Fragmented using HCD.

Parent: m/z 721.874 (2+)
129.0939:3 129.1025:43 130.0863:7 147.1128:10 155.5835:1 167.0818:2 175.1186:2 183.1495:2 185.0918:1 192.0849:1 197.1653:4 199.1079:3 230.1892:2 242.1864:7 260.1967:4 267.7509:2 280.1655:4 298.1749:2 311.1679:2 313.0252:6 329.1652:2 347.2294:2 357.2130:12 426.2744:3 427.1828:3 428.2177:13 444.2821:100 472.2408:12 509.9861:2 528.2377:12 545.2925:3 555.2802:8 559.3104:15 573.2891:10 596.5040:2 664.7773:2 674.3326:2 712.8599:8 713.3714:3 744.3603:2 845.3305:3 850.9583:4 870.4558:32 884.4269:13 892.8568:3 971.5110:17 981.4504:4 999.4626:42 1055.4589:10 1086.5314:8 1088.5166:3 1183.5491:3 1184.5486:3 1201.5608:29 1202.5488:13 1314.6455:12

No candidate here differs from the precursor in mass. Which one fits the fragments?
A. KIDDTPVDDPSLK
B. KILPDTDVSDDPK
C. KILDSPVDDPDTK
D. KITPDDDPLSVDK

Answer: A
Per candidate, the matched b and y ions number 17 for A, 4 for B, 4 for C and 4 for D.

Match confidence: 0.99
Fragment matches: y1-H2O (129.1025); y1-NH3 (130.0863); y1 (147.1128); int. PS-H2O (167.0818); int. PS (185.0918); int. TP (199.1079); b2 (242.1864); y2 (260.1967); int. TPV-H2O (280.1655); int. TPV (298.1749); y3 (347.2294); b3 (357.2130); y4-H2O (426.2744); int. PVDD (427.1828); y4 (444.2821); b4 (472.2408); a5 (545.2925); b5-H2O (555.2802); y5 (559.3104); b5 (573.2891); y6 (674.3326); y8 (870.4558); y9 (971.5110); b9-H2O (981.4504); b9 (999.4626); y10 (1086.5314); b11 (1183.5491); b11 isotope (1184.5486); y11 (1201.5608); y12 (1314.6455)